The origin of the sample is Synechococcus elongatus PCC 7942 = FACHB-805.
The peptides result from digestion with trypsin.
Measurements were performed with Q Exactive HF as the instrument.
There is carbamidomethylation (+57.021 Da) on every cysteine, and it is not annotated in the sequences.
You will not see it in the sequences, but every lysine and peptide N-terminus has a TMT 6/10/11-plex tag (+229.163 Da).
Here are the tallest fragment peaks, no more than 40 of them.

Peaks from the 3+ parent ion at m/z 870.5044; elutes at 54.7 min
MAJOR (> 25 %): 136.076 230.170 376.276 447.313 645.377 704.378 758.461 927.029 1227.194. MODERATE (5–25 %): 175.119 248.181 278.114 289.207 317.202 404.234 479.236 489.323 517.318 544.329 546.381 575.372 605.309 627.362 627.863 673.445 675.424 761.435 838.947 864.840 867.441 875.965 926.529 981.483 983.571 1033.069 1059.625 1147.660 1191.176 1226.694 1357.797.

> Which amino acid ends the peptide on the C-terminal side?
Residue: lysine (K).

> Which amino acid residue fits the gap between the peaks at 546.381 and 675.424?
With a residue mass of 129.043, glutamate (E) matches the gap of 129.043.

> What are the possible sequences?
SSLQLPQNRPISPSSIEVAK - secure, 99%

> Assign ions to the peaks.
230.170 whole tag
645.377 b4
376.276 y1
758.461 b5
447.313 y2
317.202 b1
404.234 b2
546.381 y3
517.318 b3
675.424 y4
1059.625 y8
983.571 b7
289.207 a1
926.529 y15(2+)
627.863 b9(2+)+i
489.323 a3
627.362 b9(2+)

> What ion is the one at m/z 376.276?
The signal at m/z 376.276 corresponds to y1, namely the last residue (K), charge 1+.